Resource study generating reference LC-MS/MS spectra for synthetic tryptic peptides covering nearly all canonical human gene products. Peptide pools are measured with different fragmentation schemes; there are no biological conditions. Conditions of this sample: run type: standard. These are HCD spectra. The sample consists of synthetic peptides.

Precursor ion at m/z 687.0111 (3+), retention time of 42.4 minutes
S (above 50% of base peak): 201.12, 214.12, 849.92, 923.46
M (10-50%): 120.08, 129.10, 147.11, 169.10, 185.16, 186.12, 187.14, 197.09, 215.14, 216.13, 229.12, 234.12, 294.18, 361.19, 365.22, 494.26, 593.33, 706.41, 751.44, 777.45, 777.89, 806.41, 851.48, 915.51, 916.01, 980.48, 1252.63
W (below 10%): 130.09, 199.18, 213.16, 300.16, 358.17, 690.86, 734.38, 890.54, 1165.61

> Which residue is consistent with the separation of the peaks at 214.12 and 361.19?
The spacing of 147.07 matches phenylalanine (F), whose residue mass is 147.07.

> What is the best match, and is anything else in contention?
1. VNFSGSSKSDC[Carbamidomethyl]IALVEAFK (0.99)

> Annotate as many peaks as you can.
  147.11 y1
  294.18 y2
  365.22 y3
  494.26 y4
  593.33 y5
  706.41 y6
  777.45 y7
  1252.63 y11
  690.86 y12^2
  734.38 y13^2
  777.89 y14^2
  806.41 y15^2
  849.92 y16^2
  923.46 y17^2
  980.48 y18^2
  214.12 b2
  361.19 b3
  129.10 y1-18
  130.09 y1-17
  197.09 b2-17
  186.12 a2
  185.16 internal LV-28
  201.12 internal VE-28
  213.16 internal LV
  216.13 internal SK
  229.12 internal VE
  300.16 internal VEA
  120.08 imm. F

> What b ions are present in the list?
b2 and b3.

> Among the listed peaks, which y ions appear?
y1, y2, y3, y4, y5, y6, y7, y11, y12, y13, y14, y15, y16, y17 and y18.

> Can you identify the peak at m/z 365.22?
The signal at m/z 365.22 corresponds to y3, namely the last 3 residues (AFK), charge 1+.

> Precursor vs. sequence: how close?
With a calculated m/z of 687.0103, the error comes to +1.1 ppm.